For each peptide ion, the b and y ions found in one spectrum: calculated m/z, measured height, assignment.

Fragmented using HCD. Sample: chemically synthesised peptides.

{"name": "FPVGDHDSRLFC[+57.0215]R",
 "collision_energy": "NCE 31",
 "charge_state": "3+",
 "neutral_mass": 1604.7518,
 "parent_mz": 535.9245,
 "data": {"681.323": [999, "y11²⁺"], "631.788": [979, "y10²⁺"], "419.721": [739, "y6²⁺"], "729.849": [500, "y12²⁺"], "545.764": [460, "y8²⁺"], "245.128": [150, "b2"], "175.119": [140, "y1"], "768.331": [90, "b7"], "603.278": [70, "y9²⁺"], "344.197": [40, "b3"], "595.302": [40, "y4"], "516.245": [30, "b5"], "838.435": [30, "y6"], "477.235": [20, "y7²⁺"], "482.218": [20, "y3"]}}

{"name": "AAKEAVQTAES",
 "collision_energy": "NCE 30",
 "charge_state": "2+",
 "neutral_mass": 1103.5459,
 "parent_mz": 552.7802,
 "data": {"235.092": [999, "y2"], "570.325": [999, "b6"], "400.219": [867, "b4"], "870.468": [754, "b9"], "698.383": [716, "b7"], "471.256": [584, "b5"], "799.431": [528, "b8"], "349.695": [320, "b7²⁺"], "106.050": [302, "y1"], "535.236": [264, "y5"], "407.177": [245, "y4"], "143.081": [207, "b2"], "435.738": [189, "b9²⁺"], "306.130": [170, "y3"], "999.511": [170, "b10"], "271.176": [132, "b3"], "500.259": [113, "b10²⁺"], "962.479": [113, "y9"]}}

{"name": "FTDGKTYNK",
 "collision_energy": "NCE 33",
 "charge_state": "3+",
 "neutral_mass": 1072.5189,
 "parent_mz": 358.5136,
 "data": {"147.113": [999, "y1"], "261.156": [410, "y2"], "525.267": [360, "y4"], "710.383": [220, "y6"], "424.219": [200, "y3"], "355.695": [130, "y6²⁺"], "413.209": [110, "y7²⁺"], "653.362": [90, "y5"], "825.410": [60, "y7"], "463.733": [50, "y8²⁺"], "249.123": [40, "b2"], "131.081": [30, "y2²⁺"]}}

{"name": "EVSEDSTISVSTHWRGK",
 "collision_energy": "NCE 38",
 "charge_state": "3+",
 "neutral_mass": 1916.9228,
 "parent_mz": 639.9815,
 "data": {"1057.554": [999, "y9"], "871.453": [879, "y7"], "970.522": [340, "y8"], "529.281": [320, "y9²⁺"], "546.315": [280, "y4"], "683.374": [270, "y5"], "784.421": [260, "y6"], "1170.638": [240, "y10"], "147.113": [200, "y1"], "229.118": [160, "b2"], "436.230": [130, "y7²⁺"], "342.190": [110, "y5²⁺"], "585.823": [110, "y10²⁺"], "845.413": [110, "y15²⁺"], "360.235": [100, "y3"], "679.862": [60, "y12²⁺"], "737.376": [60, "y13²⁺"], "485.764": [40, "y8²⁺"], "1271.686": [40, "y11"]}}

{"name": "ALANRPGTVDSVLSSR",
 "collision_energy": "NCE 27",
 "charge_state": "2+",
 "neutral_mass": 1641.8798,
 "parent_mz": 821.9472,
 "data": {"648.367": [999, "y6"], "995.527": [961, "b10"], "1117.585": [641, "y11"], "526.310": [377, "b5"], "175.119": [207, "y1"], "1181.627": [113, "b12"], "1294.711": [113, "b13"], "1082.559": [75, "b11"], "1468.775": [75, "b15"], "185.128": [57, "b2"], "262.151": [57, "y2"], "349.183": [57, "y3"], "462.267": [57, "y4"], "541.783": [57, "b11²⁺"], "559.296": [57, "y11²⁺"], "763.394": [57, "y7"], "862.463": [57, "y8"], "1020.532": [57, "y10"], "1381.743": [57, "b14"], "370.208": [38, "b4"], "729.887": [38, "y14²⁺"]}}

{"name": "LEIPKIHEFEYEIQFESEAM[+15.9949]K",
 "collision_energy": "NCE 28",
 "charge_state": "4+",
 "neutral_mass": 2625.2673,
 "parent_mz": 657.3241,
 "data": {"764.888": [999, "b12²⁺"], "243.134": [619, "b2"], "857.371": [609, "y7"], "581.260": [440, "y5"], "710.303": [300, "y6"], "700.366": [280, "b11²⁺"], "618.835": [240, "b10²⁺"], "821.430": [190, "b13²⁺"], "356.218": [170, "b3"], "885.459": [160, "b14²⁺"], "365.185": [110, "y3"], "985.430": [90, "y8"], "294.148": [70, "y2"], "429.189": [70, "y7²⁺"], "147.113": [50, "y1"], "494.228": [50, "y4"], "510.261": [40, "b12³⁺"], "590.642": [40, "b14³⁺"], "1528.768": [40, "b12"], "493.218": [30, "y8²⁺"], "960.551": [30, "b8"], "480.779": [20, "b8²⁺"], "554.313": [20, "b9²⁺"], "694.450": [20, "b6"], "831.509": [20, "b7"], "1107.620": [20, "b9"], "1236.662": [20, "b10"], "1399.726": [20, "b11"], "549.760": [10, "y9²⁺"]}}

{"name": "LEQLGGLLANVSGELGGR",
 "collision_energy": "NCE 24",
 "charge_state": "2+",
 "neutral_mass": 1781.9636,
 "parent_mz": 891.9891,
 "data": {"959.490": [999, "y10"], "1072.575": [749, "y11"], "888.453": [629, "y9"], "675.342": [549, "y7"], "1299.702": [549, "y14"], "371.193": [500, "b3"], "711.404": [470, "b7"], "824.488": [450, "b8"], "770.926": [430, "y16²⁺"], "895.525": [310, "b9"], "1242.680": [290, "y13"], "289.162": [260, "y3"], "588.310": [250, "y6"], "1108.636": [240, "b11"], "484.277": [230, "b4"], "774.410": [210, "y8"], "402.246": [190, "y4"], "541.298": [150, "b5"], "1412.786": [150, "y15"], "598.320": [130, "b6"], "1185.659": [130, "y12"], "1195.668": [90, "b12"], "232.140": [80, "y2"], "243.134": [80, "b2"], "706.896": [80, "y15²⁺"], "1009.568": [80, "b10"], "531.289": [60, "y5"], "835.447": [40, "y17²⁺"], "1381.732": [40, "b14"], "1494.816": [40, "b15"], "175.119": [30, "y1"], "1540.844": [10, "y16"]}}

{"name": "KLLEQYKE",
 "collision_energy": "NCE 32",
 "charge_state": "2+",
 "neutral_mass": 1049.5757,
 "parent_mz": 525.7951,
 "data": {"809.404": [999, "y6"], "276.155": [695, "y2"], "922.488": [652, "y7"], "775.435": [521, "b6"], "439.219": [348, "y3"], "696.320": [348, "y5"], "148.060": [261, "y1"], "567.277": [217, "y4"], "612.372": [217, "b5"], "242.186": [174, "b2"], "355.270": [174, "b3"], "903.530": [87, "b7"]}}

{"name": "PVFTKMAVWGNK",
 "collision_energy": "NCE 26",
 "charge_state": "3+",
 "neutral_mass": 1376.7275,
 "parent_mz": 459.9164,
 "data": {"591.310": [999, "y10²⁺"], "640.845": [482, "y11²⁺"], "504.257": [446, "y4"], "197.128": [321, "b2"], "674.362": [321, "y6"], "805.403": [232, "y7"], "603.325": [214, "y5"], "147.113": [178, "y1"], "517.776": [178, "y9²⁺"], "467.252": [125, "y8²⁺"], "318.177": [107, "y3"], "344.197": [107, "b3"], "573.340": [54, "b5"], "933.497": [54, "y8"], "388.212": [36, "b7²⁺"], "403.205": [36, "y7²⁺"], "437.746": [36, "b8²⁺"], "445.245": [36, "b4"], "775.417": [36, "b7"]}}

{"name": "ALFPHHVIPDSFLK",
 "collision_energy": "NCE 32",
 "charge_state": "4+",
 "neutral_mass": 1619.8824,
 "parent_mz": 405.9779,
 "data": {"706.377": [999, "y6"], "260.197": [869, "y2"], "147.113": [829, "y1"], "703.367": [769, "b6"], "494.297": [759, "y4"], "185.128": [729, "b2"], "353.692": [679, "y6²⁺"], "609.324": [529, "y5"], "802.436": [460, "b7"], "407.265": [390, "y3"], "401.722": [240, "b7²⁺"], "332.197": [150, "b3"], "915.520": [150, "b8"], "566.309": [130, "b5"], "458.264": [80, "b8²⁺"], "528.298": [70, "y9²⁺"], "204.136": [60, "y3²⁺"], "338.196": [60, "b9³⁺"], "1055.588": [60, "y9"], "819.461": [50, "y7"], "247.652": [40, "y4²⁺"], "596.827": [40, "y10²⁺"], "645.354": [40, "y11²⁺"], "918.529": [40, "y8"], "775.430": [30, "y13²⁺"]}}